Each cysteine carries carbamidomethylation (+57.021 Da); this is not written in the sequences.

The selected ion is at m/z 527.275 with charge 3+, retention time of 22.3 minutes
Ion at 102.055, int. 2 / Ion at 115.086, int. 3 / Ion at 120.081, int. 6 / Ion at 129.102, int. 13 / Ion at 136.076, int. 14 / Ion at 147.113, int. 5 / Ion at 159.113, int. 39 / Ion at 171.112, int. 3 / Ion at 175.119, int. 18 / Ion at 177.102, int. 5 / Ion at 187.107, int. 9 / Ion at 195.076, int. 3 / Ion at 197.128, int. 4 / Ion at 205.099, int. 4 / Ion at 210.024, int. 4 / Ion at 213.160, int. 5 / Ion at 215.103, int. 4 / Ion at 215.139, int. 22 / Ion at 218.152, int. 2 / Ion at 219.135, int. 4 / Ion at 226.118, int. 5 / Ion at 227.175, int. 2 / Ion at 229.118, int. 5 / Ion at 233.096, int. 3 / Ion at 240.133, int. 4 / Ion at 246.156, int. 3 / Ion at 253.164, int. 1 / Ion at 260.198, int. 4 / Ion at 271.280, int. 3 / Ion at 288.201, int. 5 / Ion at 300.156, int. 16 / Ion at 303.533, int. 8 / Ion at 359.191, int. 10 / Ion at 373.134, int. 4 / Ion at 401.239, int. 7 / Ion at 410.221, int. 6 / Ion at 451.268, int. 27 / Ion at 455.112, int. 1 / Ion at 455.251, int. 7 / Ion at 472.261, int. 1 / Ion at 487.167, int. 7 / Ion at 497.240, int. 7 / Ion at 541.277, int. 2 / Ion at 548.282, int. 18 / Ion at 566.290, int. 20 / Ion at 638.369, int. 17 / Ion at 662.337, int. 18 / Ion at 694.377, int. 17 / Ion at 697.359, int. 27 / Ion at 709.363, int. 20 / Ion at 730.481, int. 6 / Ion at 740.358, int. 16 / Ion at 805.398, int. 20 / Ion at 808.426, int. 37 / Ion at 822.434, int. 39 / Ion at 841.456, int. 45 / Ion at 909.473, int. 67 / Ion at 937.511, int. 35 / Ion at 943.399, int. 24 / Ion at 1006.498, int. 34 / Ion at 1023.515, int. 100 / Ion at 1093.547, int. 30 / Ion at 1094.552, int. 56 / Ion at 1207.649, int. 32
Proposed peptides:
#1 SVADLANTNKDYLR - 0.99
Formula: C67H110N20O24
Share of listed intensity explained: 56%
Bonds covered: 11 of 13
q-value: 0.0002
Neutral mass: 1578.803 Da
Order not fixed by the main ion series: S1-V2, A3-D4
Peak assignments:
136.076  imm(Y)
159.113  a2
171.112  internal VA
175.119  y1
187.107  b2
229.118  internal DL
240.133  b3-H2O
288.201  y2
300.156  internal ADL
451.268  y3
548.282  y4-H2O
566.290  y4
694.377  y5
697.359  y12++
808.426  y6
909.473  y7
1006.498  y8-NH3
1023.515  y8
1094.552  y9
1207.649  y10

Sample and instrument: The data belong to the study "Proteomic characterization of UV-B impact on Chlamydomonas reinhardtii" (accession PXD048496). Organism of origin: Chlamydomonas reinhardtii. Sample conditions: material: cells, membrane-enriched pellet; treatment: UV-B; time: 16 h; medium: High Salt Medium. Proteins were digested with trypsin. MS/MS acquired on Q Exactive HF.